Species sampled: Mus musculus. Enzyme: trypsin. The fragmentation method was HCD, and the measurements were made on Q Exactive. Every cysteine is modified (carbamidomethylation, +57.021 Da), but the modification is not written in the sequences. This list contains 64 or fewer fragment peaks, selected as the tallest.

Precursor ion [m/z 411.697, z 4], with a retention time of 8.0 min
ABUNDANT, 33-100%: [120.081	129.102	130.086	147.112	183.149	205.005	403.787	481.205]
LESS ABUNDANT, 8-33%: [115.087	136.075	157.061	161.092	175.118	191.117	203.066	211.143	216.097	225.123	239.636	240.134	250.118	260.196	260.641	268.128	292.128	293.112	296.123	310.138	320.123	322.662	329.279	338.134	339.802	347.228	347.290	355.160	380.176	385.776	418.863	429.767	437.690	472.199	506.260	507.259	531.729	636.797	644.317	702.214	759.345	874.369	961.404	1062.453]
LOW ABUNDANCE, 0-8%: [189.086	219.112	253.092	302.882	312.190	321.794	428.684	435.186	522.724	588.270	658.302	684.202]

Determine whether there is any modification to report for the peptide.
No, none to report.

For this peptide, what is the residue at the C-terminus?
It is lysine (K).

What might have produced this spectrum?
NEKPLTSDDHCSLK - 99%

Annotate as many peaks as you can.
y1-H2O+: 129.102
y1-NH3+: 130.086
y1+: 147.112
a2+: 216.097
y2+: 260.196
y7+++: 292.128
PLT internal: 312.190
y5++: 322.662
y3+: 347.228
b3-NH3+: 355.160
y6++: 380.176
y7-H2O++: 428.684
y7++: 437.690
y8-H2O++: 472.199
y8++: 481.205
y4+: 507.259
y9-H2O++: 522.724
y9++: 531.729
y10++: 588.270
y11++: 636.797
y5+: 644.317
y6+: 759.345
y7+: 874.369
y8+: 961.404
y9+: 1062.453

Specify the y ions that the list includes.
y1, y2, y3, y4, y5, y6, y7, y8, y9, y10 and y11.

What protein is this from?
Myomesin-1 (Myom1, Q62234), residues 1591 to 1604.

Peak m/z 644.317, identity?
The annotation at m/z 644.317 is y5+, which stands for the last 5 residues (HCSLK), charge 1+.

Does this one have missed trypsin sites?
There are none.